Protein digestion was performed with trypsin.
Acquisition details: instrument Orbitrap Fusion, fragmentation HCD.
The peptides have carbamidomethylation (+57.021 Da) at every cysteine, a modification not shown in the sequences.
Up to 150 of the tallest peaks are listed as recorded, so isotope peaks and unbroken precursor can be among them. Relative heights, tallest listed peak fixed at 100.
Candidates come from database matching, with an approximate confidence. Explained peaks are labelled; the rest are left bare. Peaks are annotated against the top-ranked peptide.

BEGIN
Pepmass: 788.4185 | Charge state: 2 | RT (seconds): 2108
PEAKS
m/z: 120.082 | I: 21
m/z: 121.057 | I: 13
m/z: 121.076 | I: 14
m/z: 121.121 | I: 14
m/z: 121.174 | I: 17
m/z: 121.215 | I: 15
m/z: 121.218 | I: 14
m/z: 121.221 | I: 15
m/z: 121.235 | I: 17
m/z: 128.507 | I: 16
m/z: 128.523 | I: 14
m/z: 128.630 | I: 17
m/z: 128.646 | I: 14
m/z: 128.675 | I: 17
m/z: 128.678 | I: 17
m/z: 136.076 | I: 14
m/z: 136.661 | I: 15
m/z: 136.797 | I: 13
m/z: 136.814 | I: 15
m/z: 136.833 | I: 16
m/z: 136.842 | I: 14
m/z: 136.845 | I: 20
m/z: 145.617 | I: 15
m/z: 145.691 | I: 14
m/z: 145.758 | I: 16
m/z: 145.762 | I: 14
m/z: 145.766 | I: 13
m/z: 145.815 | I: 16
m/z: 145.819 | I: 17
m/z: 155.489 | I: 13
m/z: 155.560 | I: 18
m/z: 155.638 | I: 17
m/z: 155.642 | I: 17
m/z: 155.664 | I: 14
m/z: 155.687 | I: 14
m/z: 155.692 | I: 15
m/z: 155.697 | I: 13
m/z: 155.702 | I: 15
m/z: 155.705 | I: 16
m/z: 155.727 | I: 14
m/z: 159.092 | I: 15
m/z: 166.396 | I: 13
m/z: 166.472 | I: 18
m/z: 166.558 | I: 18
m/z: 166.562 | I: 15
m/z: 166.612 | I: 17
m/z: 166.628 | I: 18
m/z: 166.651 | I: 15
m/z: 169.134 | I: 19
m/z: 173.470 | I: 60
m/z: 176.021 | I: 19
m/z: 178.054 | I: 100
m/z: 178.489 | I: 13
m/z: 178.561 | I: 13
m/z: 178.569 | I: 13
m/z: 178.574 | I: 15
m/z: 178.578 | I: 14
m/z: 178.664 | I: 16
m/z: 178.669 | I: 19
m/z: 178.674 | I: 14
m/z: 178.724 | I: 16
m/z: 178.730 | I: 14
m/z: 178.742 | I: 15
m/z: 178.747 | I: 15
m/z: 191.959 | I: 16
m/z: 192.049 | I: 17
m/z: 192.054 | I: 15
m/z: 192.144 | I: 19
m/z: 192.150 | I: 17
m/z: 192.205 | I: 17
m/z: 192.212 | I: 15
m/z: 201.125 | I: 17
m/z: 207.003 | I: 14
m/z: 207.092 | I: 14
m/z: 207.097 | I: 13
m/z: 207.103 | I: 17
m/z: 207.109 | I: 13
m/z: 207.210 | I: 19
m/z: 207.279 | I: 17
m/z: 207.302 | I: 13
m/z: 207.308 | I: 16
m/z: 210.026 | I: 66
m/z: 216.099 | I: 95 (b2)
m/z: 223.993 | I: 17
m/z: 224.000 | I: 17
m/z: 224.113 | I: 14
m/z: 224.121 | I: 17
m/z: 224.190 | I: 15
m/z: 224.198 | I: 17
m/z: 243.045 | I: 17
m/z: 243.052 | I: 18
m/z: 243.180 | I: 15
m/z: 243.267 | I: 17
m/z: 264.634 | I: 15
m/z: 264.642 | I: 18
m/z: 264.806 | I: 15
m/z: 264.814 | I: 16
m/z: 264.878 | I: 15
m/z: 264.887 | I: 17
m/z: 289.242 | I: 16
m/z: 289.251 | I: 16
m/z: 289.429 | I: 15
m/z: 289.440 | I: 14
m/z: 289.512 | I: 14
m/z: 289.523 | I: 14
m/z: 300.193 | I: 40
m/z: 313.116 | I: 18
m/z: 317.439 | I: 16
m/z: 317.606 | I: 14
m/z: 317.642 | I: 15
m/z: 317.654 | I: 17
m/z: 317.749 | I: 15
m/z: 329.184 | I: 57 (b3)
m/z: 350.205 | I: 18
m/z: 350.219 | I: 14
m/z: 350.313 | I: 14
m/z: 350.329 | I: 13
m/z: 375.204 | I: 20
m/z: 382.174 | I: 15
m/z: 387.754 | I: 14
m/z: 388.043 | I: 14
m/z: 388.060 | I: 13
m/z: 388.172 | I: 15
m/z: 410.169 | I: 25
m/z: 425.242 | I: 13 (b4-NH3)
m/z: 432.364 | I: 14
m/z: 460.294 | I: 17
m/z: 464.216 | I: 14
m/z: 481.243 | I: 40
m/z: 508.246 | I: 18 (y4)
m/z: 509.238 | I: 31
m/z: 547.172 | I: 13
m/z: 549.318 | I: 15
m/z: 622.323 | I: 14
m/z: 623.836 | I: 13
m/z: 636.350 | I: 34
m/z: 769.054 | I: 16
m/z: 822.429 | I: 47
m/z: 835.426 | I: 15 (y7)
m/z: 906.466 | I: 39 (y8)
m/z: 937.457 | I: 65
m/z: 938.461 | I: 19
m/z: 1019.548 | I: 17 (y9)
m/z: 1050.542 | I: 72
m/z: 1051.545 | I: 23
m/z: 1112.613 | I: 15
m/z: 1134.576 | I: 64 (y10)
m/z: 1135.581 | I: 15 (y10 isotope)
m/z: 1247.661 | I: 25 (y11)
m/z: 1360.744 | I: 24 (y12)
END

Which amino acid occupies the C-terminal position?
That is lysine (K).

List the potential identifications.
SQLIDIADLVTEMK, 99%

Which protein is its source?
corrinoid adenosyltransferase (cobA_2, A0A2C9CDJ6, Kuenenia stuttgartiensis), residues 144 to 157 (shared; other genes: 1).

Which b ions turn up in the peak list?
b2 and b3.